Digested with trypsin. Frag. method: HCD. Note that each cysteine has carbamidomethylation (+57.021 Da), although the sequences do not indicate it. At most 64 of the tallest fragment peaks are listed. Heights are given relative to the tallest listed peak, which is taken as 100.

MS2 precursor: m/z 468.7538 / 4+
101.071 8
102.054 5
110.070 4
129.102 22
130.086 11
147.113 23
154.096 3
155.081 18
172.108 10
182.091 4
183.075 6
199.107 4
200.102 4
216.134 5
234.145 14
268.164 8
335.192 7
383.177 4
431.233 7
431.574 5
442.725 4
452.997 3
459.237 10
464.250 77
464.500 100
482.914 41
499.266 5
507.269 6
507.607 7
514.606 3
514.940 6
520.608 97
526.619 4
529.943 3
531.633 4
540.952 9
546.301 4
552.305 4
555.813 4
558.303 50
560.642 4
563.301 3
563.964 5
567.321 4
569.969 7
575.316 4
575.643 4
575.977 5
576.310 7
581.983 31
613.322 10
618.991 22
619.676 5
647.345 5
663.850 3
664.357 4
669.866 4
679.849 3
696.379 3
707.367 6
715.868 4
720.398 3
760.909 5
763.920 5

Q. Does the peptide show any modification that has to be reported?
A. Negative.

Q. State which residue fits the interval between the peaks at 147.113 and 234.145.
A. With a residue mass of 87.032, serine (S) matches the gap of 87.032.

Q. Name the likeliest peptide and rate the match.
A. {"QAILAAQRRGEDVETSK": "99%"}

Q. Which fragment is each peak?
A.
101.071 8 a1
102.054 5 immonium E
110.070 4 none
129.102 22 y1-H2O
130.086 11 y1-NH3
147.113 23 y1
154.096 3 none
155.081 18 none
172.108 10 a2
182.091 4 b2-H2O
183.075 6 b2-NH3
199.107 4 none
200.102 4 b2
216.134 5 y2-H2O
234.145 14 y2
268.164 8 none
335.192 7 y3
383.177 4 none
431.233 7 none
431.574 5 none
442.725 4 none
452.997 3 none
459.237 10 y12+++
464.250 77 precursor-H2O++++
464.500 100 precursor-NH3++++
482.914 41 y13+++
499.266 5 none
507.269 6 none
507.607 7 none
514.606 3 none
514.940 6 none
520.608 97 y14+++
526.619 4 none
529.943 3 none
531.633 4 none
540.952 9 none
546.301 4 none
552.305 4 none
555.813 4 none
558.303 50 y15+++
560.642 4 none
563.301 3 y5
563.964 5 none
567.321 4 none
569.969 7 none
575.316 4 none
575.643 4 none
575.977 5 none
576.310 7 none
581.983 31 y16+++
613.322 10 none
618.991 22 none
619.676 5 none
647.345 5 none
663.850 3 none
664.357 4 none
669.866 4 none
679.849 3 none
696.379 3 b13-NH3++
707.367 6 none
715.868 4 none
720.398 3 none
760.909 5 none
763.920 5 none

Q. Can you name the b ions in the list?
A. b2.

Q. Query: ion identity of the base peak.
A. m/z 464.500 = precursor-NH3++++; the whole peptide after loss of ammonia.

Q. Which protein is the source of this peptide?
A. Endothelial differentiation-related factor 1 (EDF1, O60869), residues 26 to 42.

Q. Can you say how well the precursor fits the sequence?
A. Computed m/z 468.7538, giving 0.0 ppm error.